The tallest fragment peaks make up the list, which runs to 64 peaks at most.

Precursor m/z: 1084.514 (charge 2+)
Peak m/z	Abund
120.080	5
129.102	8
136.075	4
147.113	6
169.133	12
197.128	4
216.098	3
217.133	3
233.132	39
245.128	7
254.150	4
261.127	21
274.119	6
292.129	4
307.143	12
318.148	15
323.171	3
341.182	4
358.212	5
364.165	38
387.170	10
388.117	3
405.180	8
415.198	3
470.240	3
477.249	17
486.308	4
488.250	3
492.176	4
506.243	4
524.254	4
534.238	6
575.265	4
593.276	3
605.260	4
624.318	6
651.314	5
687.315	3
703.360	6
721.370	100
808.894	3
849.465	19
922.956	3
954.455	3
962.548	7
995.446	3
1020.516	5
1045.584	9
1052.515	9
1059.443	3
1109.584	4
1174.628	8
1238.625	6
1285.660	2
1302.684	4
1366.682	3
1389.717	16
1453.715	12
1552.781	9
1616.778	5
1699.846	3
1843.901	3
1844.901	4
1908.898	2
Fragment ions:
147.113 y1 +K
307.143 y2 +C(cam)
364.165 y3 +G
477.249 y4 +I
624.318 y5 +F
721.370 y6 +P
849.465 y7 +K
962.548 y8 +L
1109.584 y9 +M(ox)
1238.625 y10 +E
1366.682 y11 +Q
1453.715 y12 +S
1616.778 y13 +Y
808.894 y13^2
954.455 y16^2 +GSF
261.127 b2 +M(ox)I
318.148 b3 +G
405.180 b4 +S
1059.443 b9
129.102 y1-H2O
1045.584 y9-CH4SO
1174.628 y10-CH4SO
1302.684 y11-CH4SO
1389.717 y12-CH4SO
1552.781 y13-CH4SO
1699.846 y14-CH4SO
1843.901 y16-CH4SO
197.128 b2-CH4SO
254.150 b3-CH4SO
341.182 b4-CH4SO
387.170 b4-H2O
488.250 b5-CH4SO
534.238 b5-H2O
651.314 b6-CH4SO
995.446 b9-CH4SO
233.132 a2
1052.515 precursor-CH4SO^2
216.098 internal SQ
217.133 internal PF-CO
245.128 internal PF
274.119 internal GSF-H2O
292.129 internal GSF
358.212 internal PFI
486.308 internal LKPF
492.176 internal SQEM(ox)
575.265 internal PFIGC(cam)
120.080 Imm-F
136.075 Imm-Y
1844.901 y16-CH4SO 13C
First choice: M(ox)IGSFYSQEM(ox)LKPFIGC(cam)K [99%]
Chemical formula: C97H150N22O28S3; Monoisotopic mass: 2167.0152 Da; Explained intensity: 89%; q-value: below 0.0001; Observed mass: 2167.013 Da; Residues the ladder does not order: M1-I2

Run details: The sample originates from Prevotella intermedia ATCC 25611 = DSM 20706. Sample conditions: strain: ATCC 25611; medium: brain-heart infusion and tryptic soy broth with hemin, vitamin K and cysteine; time: 24 h growth. The peptides result from digestion with trypsin. Instrument of acquisition: Orbitrap Fusion Lumos.